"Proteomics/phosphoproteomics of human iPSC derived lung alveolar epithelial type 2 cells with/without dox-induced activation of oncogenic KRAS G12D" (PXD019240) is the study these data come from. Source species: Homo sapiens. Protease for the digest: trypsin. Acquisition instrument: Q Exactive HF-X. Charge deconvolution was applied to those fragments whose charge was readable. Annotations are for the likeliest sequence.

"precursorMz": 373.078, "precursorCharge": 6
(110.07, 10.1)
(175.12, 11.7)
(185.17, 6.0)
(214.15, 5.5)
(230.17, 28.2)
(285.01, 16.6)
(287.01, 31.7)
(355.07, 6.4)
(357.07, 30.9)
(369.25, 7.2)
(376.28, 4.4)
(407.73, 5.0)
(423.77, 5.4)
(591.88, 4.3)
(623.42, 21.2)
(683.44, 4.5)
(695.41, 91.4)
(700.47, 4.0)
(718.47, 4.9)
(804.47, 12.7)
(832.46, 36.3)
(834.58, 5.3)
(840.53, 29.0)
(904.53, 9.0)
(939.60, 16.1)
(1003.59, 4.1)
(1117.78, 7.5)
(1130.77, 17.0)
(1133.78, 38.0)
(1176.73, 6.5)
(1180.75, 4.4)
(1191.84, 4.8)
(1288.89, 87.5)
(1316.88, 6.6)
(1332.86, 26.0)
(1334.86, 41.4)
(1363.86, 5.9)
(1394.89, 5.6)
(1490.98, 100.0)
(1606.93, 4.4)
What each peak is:
- b4, 695.41
- y5, 1288.89
- b5, 832.46
- cleaved tag, 230.17
- a5, 804.47
- imm(H), 110.07
- y3, 834.58
- b5-H2O²⁺, 407.73
- y4, 1191.84
- y1, 376.28
Best match: (+229.16)-RPPDHIPK(+229.16)K(+229.16)TK(+229.16)
Match probability: 99%
Runners-up: none found
Modifications: a TMT 6/10/11-plex tag on the N-terminus, a TMT 6/10/11-plex tag on K8, a TMT 6/10/11-plex tag on K9 and a TMT 6/10/11-plex tag on K11; Monoisotopic mass: 2232.4242 Da; Intensity explained: 37%; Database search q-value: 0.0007; Source protein: Afadin (AFDN, P55196); Precursor neutral mass: 2232.424 Da; Order not shown by the fragments: R1-D4, K9-T10